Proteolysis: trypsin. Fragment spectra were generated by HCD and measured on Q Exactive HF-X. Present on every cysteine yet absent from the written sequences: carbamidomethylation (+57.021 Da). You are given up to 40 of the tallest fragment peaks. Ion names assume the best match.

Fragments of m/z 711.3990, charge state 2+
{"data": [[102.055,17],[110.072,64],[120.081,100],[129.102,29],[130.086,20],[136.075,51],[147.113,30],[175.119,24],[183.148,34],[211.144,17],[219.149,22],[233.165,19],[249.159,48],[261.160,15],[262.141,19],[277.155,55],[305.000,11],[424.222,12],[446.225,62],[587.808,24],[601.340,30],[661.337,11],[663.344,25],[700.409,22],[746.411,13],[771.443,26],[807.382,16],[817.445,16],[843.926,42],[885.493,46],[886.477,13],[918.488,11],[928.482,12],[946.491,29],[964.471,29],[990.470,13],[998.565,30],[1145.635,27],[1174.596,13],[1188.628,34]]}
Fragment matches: 175.119 is y1 +R, 601.340 is y5, 700.409 is y6 +V, 771.443 is y7 +A, 885.493 is y8 +N, 998.565 is y9 +L, 1145.635 is y10 +F, 277.155 is b2 +YL, 424.222 is b3 +F, 249.159 is a2, 233.165 is int LF-CO, 261.160 is int LF, 120.081 is imm. F, 136.075 is imm. Y
Best match: YLFLNAVANQLR
Probability: 0.99
PTMs: none; Elemental formula: C66H104N18O17; Calculated mass: 1420.7827 Da; Bonds covered: 7 of 11; Precursor neutral mass: 1420.783 Da